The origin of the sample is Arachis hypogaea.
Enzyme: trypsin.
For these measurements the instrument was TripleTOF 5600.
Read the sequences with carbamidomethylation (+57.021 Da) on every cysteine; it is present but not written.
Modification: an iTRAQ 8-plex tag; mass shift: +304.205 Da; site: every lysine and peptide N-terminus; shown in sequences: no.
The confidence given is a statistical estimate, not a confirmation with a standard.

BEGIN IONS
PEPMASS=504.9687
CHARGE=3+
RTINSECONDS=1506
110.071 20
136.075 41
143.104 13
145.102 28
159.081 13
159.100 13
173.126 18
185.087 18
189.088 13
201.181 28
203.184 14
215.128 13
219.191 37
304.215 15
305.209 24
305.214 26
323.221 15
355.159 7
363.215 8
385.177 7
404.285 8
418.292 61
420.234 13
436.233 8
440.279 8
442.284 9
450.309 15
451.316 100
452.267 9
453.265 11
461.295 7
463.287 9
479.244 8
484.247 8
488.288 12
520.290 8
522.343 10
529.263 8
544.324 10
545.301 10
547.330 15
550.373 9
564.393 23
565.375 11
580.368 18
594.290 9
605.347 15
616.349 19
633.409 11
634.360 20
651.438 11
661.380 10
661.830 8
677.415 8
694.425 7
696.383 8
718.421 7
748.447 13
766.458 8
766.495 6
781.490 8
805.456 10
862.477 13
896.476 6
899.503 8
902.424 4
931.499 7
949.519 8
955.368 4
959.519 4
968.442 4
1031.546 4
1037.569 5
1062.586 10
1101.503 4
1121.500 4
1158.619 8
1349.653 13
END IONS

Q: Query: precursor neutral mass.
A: 1511.884 Da; that is (m/z − 1.00728) times 3.

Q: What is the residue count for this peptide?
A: Residues: 8.

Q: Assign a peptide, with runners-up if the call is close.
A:
1. IESIDSLK - secure

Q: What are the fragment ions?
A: y1 451.316; y2 564.393; y3 651.438; y4 766.458; y5^2 440.279; b1 418.292; b2 547.330; b3 634.360; b5 862.477; b6 949.519; b7 1062.586; y3-18 633.409; y4-18 748.447; b3-18 616.349; b6-18 931.499; intact tag 305.209

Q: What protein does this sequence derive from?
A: Pyruvate kinase (Ahy_A02g005459, A0A445E6P7), residues 315 to 322.

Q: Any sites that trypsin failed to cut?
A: None.